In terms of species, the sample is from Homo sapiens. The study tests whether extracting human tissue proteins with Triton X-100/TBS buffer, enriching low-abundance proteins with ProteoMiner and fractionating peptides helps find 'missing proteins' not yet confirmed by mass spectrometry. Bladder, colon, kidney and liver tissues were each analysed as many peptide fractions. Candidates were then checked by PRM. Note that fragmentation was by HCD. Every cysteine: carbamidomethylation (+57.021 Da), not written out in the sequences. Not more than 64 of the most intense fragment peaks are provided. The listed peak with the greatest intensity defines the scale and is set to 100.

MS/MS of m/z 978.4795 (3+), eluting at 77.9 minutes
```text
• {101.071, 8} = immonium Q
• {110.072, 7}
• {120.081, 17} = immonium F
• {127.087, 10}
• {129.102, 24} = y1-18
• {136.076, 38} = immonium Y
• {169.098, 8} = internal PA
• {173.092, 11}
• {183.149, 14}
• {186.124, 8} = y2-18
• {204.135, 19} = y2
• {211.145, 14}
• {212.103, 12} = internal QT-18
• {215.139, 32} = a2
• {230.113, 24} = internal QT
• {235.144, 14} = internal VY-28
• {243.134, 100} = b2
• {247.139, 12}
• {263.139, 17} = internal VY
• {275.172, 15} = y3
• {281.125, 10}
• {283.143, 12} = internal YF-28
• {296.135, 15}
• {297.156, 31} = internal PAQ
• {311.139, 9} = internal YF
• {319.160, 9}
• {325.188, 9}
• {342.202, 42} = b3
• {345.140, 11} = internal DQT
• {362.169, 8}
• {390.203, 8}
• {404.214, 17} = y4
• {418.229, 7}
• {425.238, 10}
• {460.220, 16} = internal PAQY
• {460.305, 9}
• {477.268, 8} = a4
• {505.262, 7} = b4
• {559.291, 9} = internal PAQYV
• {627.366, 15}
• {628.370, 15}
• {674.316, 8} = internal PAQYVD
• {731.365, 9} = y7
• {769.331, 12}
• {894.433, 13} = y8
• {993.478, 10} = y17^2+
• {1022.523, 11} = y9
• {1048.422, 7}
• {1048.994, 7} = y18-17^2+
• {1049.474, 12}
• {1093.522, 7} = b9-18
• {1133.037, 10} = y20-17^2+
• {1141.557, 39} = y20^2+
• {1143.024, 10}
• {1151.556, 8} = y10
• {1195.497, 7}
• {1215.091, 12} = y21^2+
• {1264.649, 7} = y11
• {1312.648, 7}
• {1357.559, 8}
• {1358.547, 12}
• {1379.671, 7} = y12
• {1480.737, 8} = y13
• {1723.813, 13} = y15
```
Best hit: LEVYFPAQYVDQTDLEKYNNVEAGK (near certain, 99%)
Calculated monoisotopic mass: 2932.4131 Da
Matched intensity: 72%
Source protein: Hydroxymethylglutaryl-CoA synthase, mitochondrial (HMGCS2, P54868)
Protein positions: 59-83
Species: Homo sapiens
Precursor neutral mass: 2932.417 Da
Order taken from the database: L1-E2, P6-Q8, Y9-V10, D11-Q12, N19-V21, G24-K25